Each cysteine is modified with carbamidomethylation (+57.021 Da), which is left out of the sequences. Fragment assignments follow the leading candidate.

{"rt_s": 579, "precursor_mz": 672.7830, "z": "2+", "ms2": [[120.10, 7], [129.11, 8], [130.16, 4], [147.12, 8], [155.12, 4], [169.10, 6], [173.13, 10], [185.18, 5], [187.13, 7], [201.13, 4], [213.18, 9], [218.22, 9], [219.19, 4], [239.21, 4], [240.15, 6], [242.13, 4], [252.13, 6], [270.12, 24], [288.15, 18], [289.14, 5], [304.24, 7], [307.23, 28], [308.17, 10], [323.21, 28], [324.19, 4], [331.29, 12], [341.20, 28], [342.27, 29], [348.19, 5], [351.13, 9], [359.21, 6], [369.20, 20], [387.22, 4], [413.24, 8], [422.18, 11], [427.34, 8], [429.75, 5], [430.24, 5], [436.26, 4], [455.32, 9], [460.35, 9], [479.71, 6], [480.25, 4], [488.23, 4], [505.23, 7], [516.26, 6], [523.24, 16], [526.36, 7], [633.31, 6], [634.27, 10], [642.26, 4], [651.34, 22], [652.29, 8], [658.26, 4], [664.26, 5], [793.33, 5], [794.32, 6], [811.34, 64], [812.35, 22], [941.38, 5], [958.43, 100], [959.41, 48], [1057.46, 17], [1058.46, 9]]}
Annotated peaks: imm F (120.10), y1-18 (129.11), y1 (147.12), b2-18 (169.10), b2 (187.13), b3-18 (270.12), b3 (288.15), y2 (307.23), a4 (359.21), b4-18 (369.20), b4 (387.22), y3 (422.18), y7^2 (479.71), y4-18 (505.23), b5-18 (516.26), y4 (523.24), y5-18 (633.31), y5-17 (634.27), y5 (651.34), y5 isotope (652.29), y6-18 (793.33), y6 (811.34), y6 isotope (812.35), y7-17 (941.38), y7 (958.43), y7 isotope (959.41), y8 (1057.46), y8 isotope (1058.46)
Assignment: EGTVFCQTDCK
Conf.: secure
Modifications: only the fixed ones | Formula: C54H85N15O21S2 | Intensity explained: 63% | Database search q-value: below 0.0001 | Species: Nitrosopumilus maritimus | Order taken from the database: E1-G2

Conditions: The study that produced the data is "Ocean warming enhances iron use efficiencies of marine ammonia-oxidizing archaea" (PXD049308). Sample species: Nitrosopumilus maritimus SCM1. Sample conditions: strain: SCM1; material: whole cells; medium: trace metal clean medium with 1 mM ammonia. Digestion: trypsin. Source instrument: Orbitrap Fusion. Expect fragment mass errors of up to 0.5 m/z.